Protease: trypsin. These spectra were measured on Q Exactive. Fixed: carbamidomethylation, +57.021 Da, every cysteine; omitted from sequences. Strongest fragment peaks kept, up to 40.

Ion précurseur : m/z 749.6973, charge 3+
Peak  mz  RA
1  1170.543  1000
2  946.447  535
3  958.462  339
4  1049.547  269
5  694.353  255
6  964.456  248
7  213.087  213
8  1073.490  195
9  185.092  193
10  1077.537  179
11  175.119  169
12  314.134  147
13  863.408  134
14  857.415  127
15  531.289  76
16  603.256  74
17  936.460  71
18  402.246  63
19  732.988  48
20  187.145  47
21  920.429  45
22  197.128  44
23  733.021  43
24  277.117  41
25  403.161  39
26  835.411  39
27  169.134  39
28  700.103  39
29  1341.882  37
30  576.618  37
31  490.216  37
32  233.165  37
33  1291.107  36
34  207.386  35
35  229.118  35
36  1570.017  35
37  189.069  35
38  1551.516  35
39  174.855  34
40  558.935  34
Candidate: ERGMEFLTIPDTYYENLR, near certain
Mods: none; Formula: C100H151N25O32S; Calculated mass: 2246.0678 Da; Error: +1.0 ppm; Share of listed intensity explained: 86%
Peak identities: 175.119 [y1], 185.092 [int(PD-28)], 189.069 [int(GM)], 213.087 [int(PD)], 277.117 [int(EF)], 314.134 [int(PDT)], 402.246 [y3], 531.289 [y4], 603.256 [b5], 694.353 [y5], 835.411 [a7], 857.415 [y6], 863.408 [b7], 936.460 [a8], 946.447 [b8-18], 958.462 [y7], 964.456 [b8], 1049.547 [a9], 1073.490 [y8], 1077.537 [b9], 1170.543 [y9]